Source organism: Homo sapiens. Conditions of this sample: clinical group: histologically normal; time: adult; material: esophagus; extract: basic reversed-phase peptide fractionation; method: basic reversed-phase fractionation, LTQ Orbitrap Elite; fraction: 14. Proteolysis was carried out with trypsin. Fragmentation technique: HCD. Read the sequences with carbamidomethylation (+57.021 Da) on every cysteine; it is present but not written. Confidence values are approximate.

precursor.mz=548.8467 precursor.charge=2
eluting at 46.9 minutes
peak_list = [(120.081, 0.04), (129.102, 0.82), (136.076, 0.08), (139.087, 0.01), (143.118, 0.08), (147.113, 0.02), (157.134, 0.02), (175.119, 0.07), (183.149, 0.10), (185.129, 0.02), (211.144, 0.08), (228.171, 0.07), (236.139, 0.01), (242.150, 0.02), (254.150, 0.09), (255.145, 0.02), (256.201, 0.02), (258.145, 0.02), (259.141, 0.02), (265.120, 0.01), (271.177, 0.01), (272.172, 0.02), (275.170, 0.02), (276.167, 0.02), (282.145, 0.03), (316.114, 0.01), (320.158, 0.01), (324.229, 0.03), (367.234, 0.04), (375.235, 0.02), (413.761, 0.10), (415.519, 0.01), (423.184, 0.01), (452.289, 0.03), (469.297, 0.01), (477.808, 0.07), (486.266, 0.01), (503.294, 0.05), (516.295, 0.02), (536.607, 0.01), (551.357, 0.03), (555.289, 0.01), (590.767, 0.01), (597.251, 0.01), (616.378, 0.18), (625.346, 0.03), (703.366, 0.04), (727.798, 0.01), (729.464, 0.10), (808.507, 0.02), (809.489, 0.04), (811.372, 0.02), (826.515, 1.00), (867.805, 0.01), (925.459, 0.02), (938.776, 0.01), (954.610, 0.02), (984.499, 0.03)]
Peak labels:
y1 +R	175.119
y2 +T	276.167
y3 +V	375.235
y4 +Q	503.294
y5 +L	616.378
y6 +L	729.464
y7 +P	826.515
y7++	413.761
y8 +K	954.610
y8++	477.808
b2 +(+43.01)-VK	271.177
y2-NH3	259.141
y4-NH3	486.266
y7-H2O	808.507
y7-NH3	809.489
y8-NH3++	469.297
b2-NH3	254.150
PL-CO internal	183.149
PL internal	211.144
LQ internal	242.150
PLL internal	324.229
PLLQ internal	452.289
PLLQV internal	551.357
Peptide matches:
#1 (+43.01)-VKPLLQVTR	99%
Elemental formula: C49H89N15O13; Monoisotopic mass: 1095.6764 Da; Matched intensity: 57%; Stretches of unproven order: none